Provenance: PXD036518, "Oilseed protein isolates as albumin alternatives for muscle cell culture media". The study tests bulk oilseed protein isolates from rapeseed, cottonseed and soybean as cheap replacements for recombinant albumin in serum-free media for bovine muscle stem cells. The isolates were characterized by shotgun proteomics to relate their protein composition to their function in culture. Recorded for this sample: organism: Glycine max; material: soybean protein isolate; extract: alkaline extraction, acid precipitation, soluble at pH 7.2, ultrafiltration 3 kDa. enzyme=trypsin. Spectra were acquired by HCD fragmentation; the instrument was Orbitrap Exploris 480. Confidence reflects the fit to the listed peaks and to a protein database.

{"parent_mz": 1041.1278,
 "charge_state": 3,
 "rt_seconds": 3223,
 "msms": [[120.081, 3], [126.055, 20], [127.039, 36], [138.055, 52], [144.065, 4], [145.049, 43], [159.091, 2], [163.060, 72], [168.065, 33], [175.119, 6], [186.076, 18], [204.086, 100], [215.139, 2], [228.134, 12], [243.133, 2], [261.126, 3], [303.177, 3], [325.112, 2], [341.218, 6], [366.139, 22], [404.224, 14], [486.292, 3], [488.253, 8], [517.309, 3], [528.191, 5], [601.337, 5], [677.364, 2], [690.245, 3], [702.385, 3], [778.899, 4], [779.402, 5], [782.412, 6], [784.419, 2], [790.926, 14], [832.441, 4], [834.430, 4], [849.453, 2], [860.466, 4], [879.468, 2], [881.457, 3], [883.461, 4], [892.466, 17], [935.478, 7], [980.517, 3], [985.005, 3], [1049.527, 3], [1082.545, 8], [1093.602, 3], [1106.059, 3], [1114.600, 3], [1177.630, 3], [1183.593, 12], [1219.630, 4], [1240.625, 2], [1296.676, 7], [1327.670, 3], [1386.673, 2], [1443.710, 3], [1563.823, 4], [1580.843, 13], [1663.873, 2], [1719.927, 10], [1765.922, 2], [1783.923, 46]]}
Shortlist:
1. LNLM[+15.9949]LTFTN[+1540.5285]ITQR	90%
PTMs: oxidation on M4 and an N-glycan of composition HexNAc2Hex7 on N9; Monoisotopic mass: 3120.3677 Da; Explained intensity: 58%; Bond coverage: 10 of 12; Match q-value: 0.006; Precursor neutral mass: 3120.362 Da
Interpreted peaks: imm F 120.081 | HexNAc fragment 138.055 | HexNAc fragment 144.065 | HexNAc-2H2O 168.065 | y1 175.119 | HexNAc-H2O 186.076 | HexNAc 204.086 | int(LT) 215.139 | b2 228.134 | int(LM[+15.9949]) 261.126 | y2 303.177 | b3 341.218 | HexHexNAc 366.139 | y3 404.224 | b4 488.253 | y4 517.309 | Hex2HexNAc 528.191 | b5 601.337 | y11^2+ 677.364 | b6 702.385 | Y0^2+ 790.926 | b7 849.453 | y7 879.468 | Y1^2+ 892.466 | y8 980.517 | y9 1093.602 | b10 1177.630 | y10 1240.625 | Y0 1580.843 | Y1 1783.923